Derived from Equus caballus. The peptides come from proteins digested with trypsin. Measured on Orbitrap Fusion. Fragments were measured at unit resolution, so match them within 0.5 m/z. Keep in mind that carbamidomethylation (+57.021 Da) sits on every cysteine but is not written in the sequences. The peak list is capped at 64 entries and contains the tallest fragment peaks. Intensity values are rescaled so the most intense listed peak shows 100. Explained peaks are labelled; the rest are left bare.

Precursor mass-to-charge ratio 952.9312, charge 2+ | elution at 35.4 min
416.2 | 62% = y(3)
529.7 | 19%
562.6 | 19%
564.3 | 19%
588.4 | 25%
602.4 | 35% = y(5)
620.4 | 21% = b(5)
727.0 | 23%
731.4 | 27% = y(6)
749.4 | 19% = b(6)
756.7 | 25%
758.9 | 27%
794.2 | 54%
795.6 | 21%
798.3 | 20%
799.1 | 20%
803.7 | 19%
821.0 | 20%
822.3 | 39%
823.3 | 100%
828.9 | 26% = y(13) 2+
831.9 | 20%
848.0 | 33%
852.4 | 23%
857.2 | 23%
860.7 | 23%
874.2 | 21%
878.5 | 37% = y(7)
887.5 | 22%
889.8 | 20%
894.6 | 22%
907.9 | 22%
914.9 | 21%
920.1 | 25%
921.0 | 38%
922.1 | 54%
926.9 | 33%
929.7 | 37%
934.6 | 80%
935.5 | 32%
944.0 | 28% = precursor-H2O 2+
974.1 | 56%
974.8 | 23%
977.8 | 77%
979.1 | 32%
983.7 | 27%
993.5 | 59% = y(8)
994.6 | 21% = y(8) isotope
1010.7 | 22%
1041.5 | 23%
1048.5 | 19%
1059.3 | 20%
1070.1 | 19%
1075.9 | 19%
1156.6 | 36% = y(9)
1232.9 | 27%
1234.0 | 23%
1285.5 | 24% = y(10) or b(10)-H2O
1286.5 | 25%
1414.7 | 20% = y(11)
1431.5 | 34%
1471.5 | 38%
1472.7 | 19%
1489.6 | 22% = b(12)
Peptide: FTLEEEYDM(ox)ESVLQR (very high)
Modifications: oxidation on M9; Elemental formula: C82H125N19O31S; Calculated mass: 1903.8510 Da; Precursor error: -1.6 ppm; Intensity explained: 22%; Bonds covered: 9 of 14; Source protein: Serpin B8 (SERPINB9, A0A9L0RGU0); Taxon: Equus caballus; Precursor neutral mass: 1903.848 Da; Residues whose order the peaks leave open: F1-T2, L3-E4, S11-V12, L13-R15